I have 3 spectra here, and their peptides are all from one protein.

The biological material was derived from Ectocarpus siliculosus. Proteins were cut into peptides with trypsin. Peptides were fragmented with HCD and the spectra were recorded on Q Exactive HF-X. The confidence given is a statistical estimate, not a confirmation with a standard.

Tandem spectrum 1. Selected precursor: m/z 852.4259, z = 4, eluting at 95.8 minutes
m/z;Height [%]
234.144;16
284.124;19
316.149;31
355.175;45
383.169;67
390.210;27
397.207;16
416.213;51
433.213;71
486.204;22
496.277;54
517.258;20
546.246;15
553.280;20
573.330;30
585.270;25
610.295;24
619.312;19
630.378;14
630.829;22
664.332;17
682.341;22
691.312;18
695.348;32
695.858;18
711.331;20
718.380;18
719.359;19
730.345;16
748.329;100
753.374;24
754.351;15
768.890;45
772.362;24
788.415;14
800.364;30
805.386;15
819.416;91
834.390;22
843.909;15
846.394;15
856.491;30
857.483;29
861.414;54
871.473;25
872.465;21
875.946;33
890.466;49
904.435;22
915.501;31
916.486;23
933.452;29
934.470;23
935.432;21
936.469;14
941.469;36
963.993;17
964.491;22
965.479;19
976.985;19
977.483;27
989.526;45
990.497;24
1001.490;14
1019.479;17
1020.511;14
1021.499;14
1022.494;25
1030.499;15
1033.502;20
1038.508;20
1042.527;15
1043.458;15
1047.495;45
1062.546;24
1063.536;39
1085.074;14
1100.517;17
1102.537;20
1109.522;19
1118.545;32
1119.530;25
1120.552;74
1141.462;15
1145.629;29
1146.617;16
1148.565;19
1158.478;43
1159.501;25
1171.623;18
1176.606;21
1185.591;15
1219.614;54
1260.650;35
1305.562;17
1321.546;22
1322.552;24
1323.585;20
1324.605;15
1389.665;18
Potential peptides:
1) VDPAIGEAGDIDTSLAMLTFEN[Deamidated]GVVATVDNSRK [fairly confident, 95%]
What each peak is: 284.124: int DPA | 316.149: int TVD | 397.207: int DPAI | 496.277: b5 | 619.312: y5 | 630.829: y12++ | 664.332: b7-H2O | 682.341: b7 | 695.348: y13++ | 718.380: y6 | 753.374: b8 | 768.890: y14++ | 819.416: y7 | 872.465: y8-H2O | 875.946: y16++ | 890.466: y8 | 941.469: y17++ | 976.985: y18++ | 977.483: y18++ 13C | 989.526: y9 | 1020.511: b11-H2O | 1038.508: b11 | 1118.545: y21-H2O++ | 1145.629: y11 | 1260.650: y12 | 1323.585: b14-H2O

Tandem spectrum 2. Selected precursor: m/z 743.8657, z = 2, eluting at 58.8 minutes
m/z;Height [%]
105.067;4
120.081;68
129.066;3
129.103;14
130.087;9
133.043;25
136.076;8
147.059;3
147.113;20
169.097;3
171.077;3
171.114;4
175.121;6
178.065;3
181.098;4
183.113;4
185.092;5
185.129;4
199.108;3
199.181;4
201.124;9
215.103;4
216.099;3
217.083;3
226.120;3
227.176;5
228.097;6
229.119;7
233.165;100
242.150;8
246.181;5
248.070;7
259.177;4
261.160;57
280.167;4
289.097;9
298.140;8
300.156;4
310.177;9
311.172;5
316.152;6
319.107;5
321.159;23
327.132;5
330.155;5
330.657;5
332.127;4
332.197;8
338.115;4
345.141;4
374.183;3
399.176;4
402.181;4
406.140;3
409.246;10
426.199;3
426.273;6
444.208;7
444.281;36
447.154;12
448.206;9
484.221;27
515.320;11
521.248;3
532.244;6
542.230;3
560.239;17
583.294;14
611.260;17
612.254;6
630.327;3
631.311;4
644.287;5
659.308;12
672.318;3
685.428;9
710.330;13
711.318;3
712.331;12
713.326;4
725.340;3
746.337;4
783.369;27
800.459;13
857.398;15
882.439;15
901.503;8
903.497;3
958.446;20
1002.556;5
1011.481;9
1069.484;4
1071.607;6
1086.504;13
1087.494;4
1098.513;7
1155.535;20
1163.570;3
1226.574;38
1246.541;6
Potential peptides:
1) FLAGSEVAEVYC[Propionamide]K [fairly confident, 90%]
What each peak is: 120.081: F immonium | 129.066: int AG | 129.103: y1-H2O | 130.087: y1-NH3 | 136.076: Y immonium | 147.113: y1 | 171.114: int VA | 185.129: int LA | 201.124: int EV-CO | 216.099: int AGS | 217.083: int SE | 229.119: int EV | 233.165: a2 | 242.150: int LAG | 261.160: b2 | 298.140: int SEV-H2O | 300.156: int EVA | 316.152: int SEV | 321.159: y2 | 332.197: b3 | 338.115: int YC[Propionamide] | 345.141: int AGSE | 484.221: y3 | 583.294: y4 | 712.331: y5 | 783.369: y6 | 882.439: y7 | 1011.481: y8 | 1098.513: y9 | 1155.535: y10 | 1226.574: y11

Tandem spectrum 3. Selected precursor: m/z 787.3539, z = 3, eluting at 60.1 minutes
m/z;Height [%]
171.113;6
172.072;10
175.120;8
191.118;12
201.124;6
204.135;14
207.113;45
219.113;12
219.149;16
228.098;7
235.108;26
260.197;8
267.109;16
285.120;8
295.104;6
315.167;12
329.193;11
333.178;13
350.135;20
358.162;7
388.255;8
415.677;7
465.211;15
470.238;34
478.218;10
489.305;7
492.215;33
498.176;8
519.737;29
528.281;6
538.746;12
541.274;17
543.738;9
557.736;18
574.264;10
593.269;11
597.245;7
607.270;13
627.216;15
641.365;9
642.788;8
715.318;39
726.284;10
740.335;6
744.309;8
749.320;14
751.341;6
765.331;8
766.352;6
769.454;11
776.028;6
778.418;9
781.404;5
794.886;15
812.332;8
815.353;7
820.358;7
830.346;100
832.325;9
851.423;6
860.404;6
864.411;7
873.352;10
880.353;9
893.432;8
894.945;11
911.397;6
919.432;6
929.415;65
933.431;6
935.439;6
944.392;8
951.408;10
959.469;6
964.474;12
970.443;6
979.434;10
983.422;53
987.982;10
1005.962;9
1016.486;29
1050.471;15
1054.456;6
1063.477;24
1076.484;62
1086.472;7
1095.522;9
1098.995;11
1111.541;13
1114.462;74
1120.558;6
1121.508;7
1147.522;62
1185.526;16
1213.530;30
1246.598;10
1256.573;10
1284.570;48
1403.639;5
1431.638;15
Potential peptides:
1) YADAYRNEMVAFVDC[Propionamide]AHEGK [fairly confident, 90%]
What each peak is: 171.113: int VA | 191.118: int AF-CO | 204.135: y2 | 207.113: a2 | 219.113: int AF | 235.108: b2 | 267.109: int HE | 315.167: y3-H2O | 333.178: y3 | 350.135: b3 | 358.162: y6++ | 415.677: y7++ | 465.211: y8++ | 470.238: y4 | 492.215: b8++ | 498.176: int DC[Propionamide]AH | 538.746: y9++ | 541.274: y5 | 557.736: b9++ | 574.264: y10++ | 607.270: b10++ | 642.788: b11++ | 715.318: y6 | 740.335: b6 | 812.332: y7-H2O | 830.346: y7 | 911.397: y8-H2O | 929.415: y8 | 970.443: y16++ | 983.422: b8 | 1005.962: y17++ | 1063.477: y18++ | 1076.484: y9 | 1086.472: a9 | 1098.995: y19++ | 1114.462: b9 | 1147.522: y10 | 1213.530: b10 | 1246.598: y11 | 1256.573: a11 | 1284.570: b11 | 1403.639: a12 | 1431.638: b12

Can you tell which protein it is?
Inositol 2-dehydrogenase (Esi_0022_0162, D8LIK6).

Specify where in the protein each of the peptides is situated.
FLAGSEVAEVYCK (185-197), VDPAIGEAGDIDTSLAMLTFENGVVATVDNSRK (202-234), YADAYRNEMVAFVDCAHEGK (283-302).

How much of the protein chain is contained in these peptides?
66 out of 337 residues (20%).